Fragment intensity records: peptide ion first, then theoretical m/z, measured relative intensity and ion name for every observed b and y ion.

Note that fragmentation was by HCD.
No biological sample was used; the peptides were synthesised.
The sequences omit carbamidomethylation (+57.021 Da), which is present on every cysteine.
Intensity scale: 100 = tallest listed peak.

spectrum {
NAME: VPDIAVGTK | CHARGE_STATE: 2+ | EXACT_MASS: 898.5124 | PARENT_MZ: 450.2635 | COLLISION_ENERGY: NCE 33
mass/charge | RelativeIntensity | Annotation
400.729 | 100.0 | y8++
703.398 | 68.0 | y7
800.451 | 37.0 | y8
588.372 | 34.0 | y6
475.287 | 31.0 | y5
305.182 | 23.0 | y3
147.113 | 22.0 | y1
404.250 | 22.0 | y4
496.277 | 7.0 | b5
248.160 | 5.0 | y2
197.128 | 4.0 | b2
312.155 | 3.0 | b3
425.239 | 1.0 | b4
}

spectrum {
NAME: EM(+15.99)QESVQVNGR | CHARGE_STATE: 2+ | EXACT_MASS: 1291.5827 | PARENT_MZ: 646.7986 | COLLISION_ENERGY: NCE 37
mass/charge | RelativeIntensity | Annotation
759.411 | 100.0 | y7
573.310 | 68.0 | y5
888.453 | 62.0 | y8
1016.512 | 53.0 | y9
672.379 | 44.0 | y6
346.183 | 40.0 | y3
445.252 | 40.0 | y4
277.085 | 17.0 | b2
232.140 | 15.0 | y2
175.119 | 11.0 | y1
405.144 | 7.0 | b3
}

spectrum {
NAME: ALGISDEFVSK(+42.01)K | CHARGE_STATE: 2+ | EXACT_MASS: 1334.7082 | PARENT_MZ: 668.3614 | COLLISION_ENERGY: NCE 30
mass/charge | RelativeIntensity | Annotation
981.489 | 100.0 | y8
1151.594 | 50.0 | y10
242.150 | 44.0 | b3
404.250 | 27.0 | y3
185.128 | 24.0 | b2
894.457 | 20.0 | y7
147.113 | 16.0 | y1
779.430 | 11.0 | y6
503.319 | 10.0 | y4
650.387 | 9.0 | y5
317.218 | 8.0 | y2
1094.573 | 8.0 | y9
355.234 | 7.0 | b4
491.248 | 3.0 | y8++
576.301 | 3.0 | y10++
547.790 | 2.0 | y9++
}

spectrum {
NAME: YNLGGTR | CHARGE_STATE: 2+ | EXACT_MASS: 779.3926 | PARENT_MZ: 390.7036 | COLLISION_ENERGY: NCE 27
mass/charge | RelativeIntensity | Annotation
390.210 | 100.0 | y4
503.294 | 90.0 | y5
278.114 | 53.0 | b2
617.337 | 45.0 | y6
333.188 | 18.0 | y3
175.119 | 6.0 | y1
252.150 | 3.0 | y5++
276.167 | 2.0 | y2
}

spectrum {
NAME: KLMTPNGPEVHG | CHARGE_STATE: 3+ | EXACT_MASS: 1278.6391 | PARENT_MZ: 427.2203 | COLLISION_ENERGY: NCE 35
mass/charge | RelativeIntensity | Annotation
213.098 | 100.0 | y2
474.274 | 45.0 | b4
269.635 | 40.0 | y5++
538.262 | 27.0 | y5
312.167 | 26.0 | y3
441.209 | 25.0 | y4
373.227 | 20.0 | b3
595.283 | 19.0 | y6
709.326 | 7.0 | y7
242.186 | 6.0 | b2
571.327 | 6.0 | b5
298.145 | 4.0 | y6++
403.693 | 4.0 | y8++
343.189 | 2.0 | b6++
371.699 | 2.0 | b7++
454.217 | 1.0 | y9++
685.370 | 1.0 | b6
742.392 | 1.0 | b7
}

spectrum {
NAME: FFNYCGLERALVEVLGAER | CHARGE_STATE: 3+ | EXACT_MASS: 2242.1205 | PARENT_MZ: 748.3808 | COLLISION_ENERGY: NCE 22
mass/charge | RelativeIntensity | Annotation
974.999 | 100.0 | y17++
432.220 | 50.0 | y4
836.446 | 49.0 | y15++
917.978 | 38.0 | y16++
773.415 | 33.0 | y7
872.484 | 31.0 | y8
545.304 | 30.0 | y5
800.385 | 29.0 | b13++
756.431 | 28.0 | y14++
295.144 | 24.0 | b2
686.329 | 24.0 | b11++
629.787 | 21.0 | b10++
849.919 | 21.0 | b14++
735.864 | 19.0 | b12++
644.373 | 18.0 | y6
409.187 | 16.0 | b3
906.461 | 11.0 | b15++
1048.533 | 10.0 | y18++
671.378 | 8.0 | y12++
594.269 | 6.0 | b9++
375.199 | 5.0 | y3
572.250 | 5.0 | b4
606.857 | 5.0 | y11++
1371.651 | 5.0 | b11
175.119 | 4.0 | y1
985.568 | 4.0 | y9
436.745 | 3.0 | y8++
732.281 | 3.0 | b5
1258.567 | 3.0 | b10
273.156 | 2.0 | y5++
304.162 | 2.0 | y2
934.972 | 2.0 | b16++
1056.605 | 2.0 | y10
1470.720 | 2.0 | b12
727.920 | 1.0 | y13++
1599.762 | 1.0 | b13
}

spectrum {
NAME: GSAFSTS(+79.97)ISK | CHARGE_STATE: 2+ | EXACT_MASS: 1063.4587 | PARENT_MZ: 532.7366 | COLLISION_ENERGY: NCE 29
mass/charge | RelativeIntensity | Annotation
702.307 | 100.0 | y6
849.375 | 63.0 | y7
145.061 | 31.0 | b2
920.412 | 29.0 | y8
147.113 | 23.0 | y1
234.145 | 17.0 | y2
425.191 | 17.0 | y7++
216.098 | 15.0 | b3
615.275 | 15.0 | y5
347.229 | 6.0 | y3
514.227 | 6.0 | y4
}

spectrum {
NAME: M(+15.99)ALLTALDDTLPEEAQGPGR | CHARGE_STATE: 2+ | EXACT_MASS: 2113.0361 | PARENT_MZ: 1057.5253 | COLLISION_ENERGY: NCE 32
mass/charge | RelativeIntensity | Annotation
940.448 | 100.0 | y9
332.164 | 64.0 | b3
1384.634 | 47.0 | y13
1497.718 | 41.0 | y14
1669.803 | 40.0 | y16
1568.755 | 36.0 | y15
219.080 | 32.0 | b2
1269.607 | 31.0 | y12
1154.580 | 29.0 | y11
1782.887 | 16.0 | y17
585.310 | 15.0 | y6
1053.532 | 14.0 | y10
386.215 | 12.0 | y4
714.353 | 11.0 | y7
445.248 | 7.0 | b4
175.119 | 6.0 | y1
514.273 | 6.0 | y5
617.333 | 5.0 | b6
329.193 | 4.0 | y3
845.444 | 3.0 | b8
1061.518 | 3.0 | b10
730.417 | 2.0 | b7
}

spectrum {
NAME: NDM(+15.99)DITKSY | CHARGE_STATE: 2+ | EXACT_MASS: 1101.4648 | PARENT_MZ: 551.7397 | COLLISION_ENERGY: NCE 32
mass/charge | RelativeIntensity | Annotation
498.256 | 100.0 | y4
182.081 | 87.0 | y1
269.113 | 85.0 | y2
397.208 | 62.0 | y3
726.367 | 61.0 | y6
492.139 | 52.0 | b4
230.077 | 49.0 | b2
611.340 | 36.0 | y5
873.402 | 33.0 | y7
377.113 | 26.0 | b3
605.224 | 12.0 | b5
921.398 | 12.0 | b8
706.271 | 10.0 | b6
988.429 | 10.0 | y8
437.205 | 6.0 | y7++
494.718 | 4.0 | y8++
834.366 | 3.0 | b7
}

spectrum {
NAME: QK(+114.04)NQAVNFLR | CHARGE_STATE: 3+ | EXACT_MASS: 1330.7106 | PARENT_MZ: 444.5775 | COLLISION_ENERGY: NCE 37
mass/charge | RelativeIntensity | Annotation
549.314 | 100.0 | y4
175.119 | 60.0 | y1
648.383 | 38.0 | y5
435.271 | 24.0 | y3
288.203 | 16.0 | y2
485.247 | 14.0 | b3
392.209 | 9.0 | b6++
719.420 | 7.0 | y6
371.204 | 4.0 | b2
684.342 | 3.0 | b5
}

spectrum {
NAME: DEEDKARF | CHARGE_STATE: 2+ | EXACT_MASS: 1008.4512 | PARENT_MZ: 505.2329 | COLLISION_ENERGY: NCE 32
mass/charge | RelativeIntensity | Annotation
765.389 | 100.0 | y6
636.346 | 88.0 | y5
245.077 | 85.0 | b2
521.319 | 74.0 | y4
393.224 | 70.0 | y3
383.198 | 33.0 | y6++
447.719 | 28.0 | y7++
166.086 | 18.0 | y1
}

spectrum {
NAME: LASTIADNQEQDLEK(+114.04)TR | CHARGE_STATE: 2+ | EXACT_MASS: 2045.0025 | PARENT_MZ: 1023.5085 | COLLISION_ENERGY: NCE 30
mass/charge | RelativeIntensity | Annotation
1560.725 | 100.0 | y12
1489.688 | 70.0 | y11
1132.559 | 67.0 | y8
1003.517 | 63.0 | y7
760.431 | 55.0 | y5
875.458 | 53.0 | y6
518.305 | 50.0 | y3
647.347 | 48.0 | y4
1374.661 | 48.0 | y10
276.167 | 43.0 | y2
185.128 | 42.0 | b2
373.208 | 41.0 | b4
1260.618 | 34.0 | y9
175.119 | 26.0 | y1
486.292 | 16.0 | b5
780.866 | 14.0 | y12++
272.160 | 13.0 | b3
914.458 | 13.0 | b9
837.408 | 12.0 | y13++
1673.809 | 11.0 | y13
672.356 | 10.0 | b7
931.448 | 10.0 | y15++
966.966 | 10.0 | y16++
745.348 | 7.0 | y11++
887.932 | 6.0 | y14++
1043.500 | 6.0 | b10
786.399 | 5.0 | b8
557.329 | 4.0 | b6
1774.857 | 3.0 | y14
}

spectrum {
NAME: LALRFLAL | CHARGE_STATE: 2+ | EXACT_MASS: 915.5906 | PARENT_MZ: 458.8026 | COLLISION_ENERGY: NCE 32
mass/charge | RelativeIntensity | Annotation
732.477 | 100.0 | y6
803.514 | 74.0 | y7
132.102 | 71.0 | y1
785.503 | 64.0 | b7
601.382 | 51.0 | b5
714.466 | 48.0 | b6
203.139 | 27.0 | y2
185.128 | 26.0 | b2
619.393 | 20.0 | y5
454.314 | 19.0 | b4
}

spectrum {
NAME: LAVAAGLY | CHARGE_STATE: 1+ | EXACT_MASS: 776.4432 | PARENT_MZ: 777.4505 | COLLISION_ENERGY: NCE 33
mass/charge | RelativeIntensity | Annotation
483.293 | 100.0 | b6
284.197 | 82.8 | b3
185.128 | 64.1 | b2
355.234 | 51.6 | b4
426.271 | 46.9 | b5
295.165 | 20.3 | y2
182.081 | 18.8 | y1
596.377 | 14.1 | b7
352.187 | 9.4 | y3
423.224 | 9.4 | y4
494.261 | 9.4 | y5
}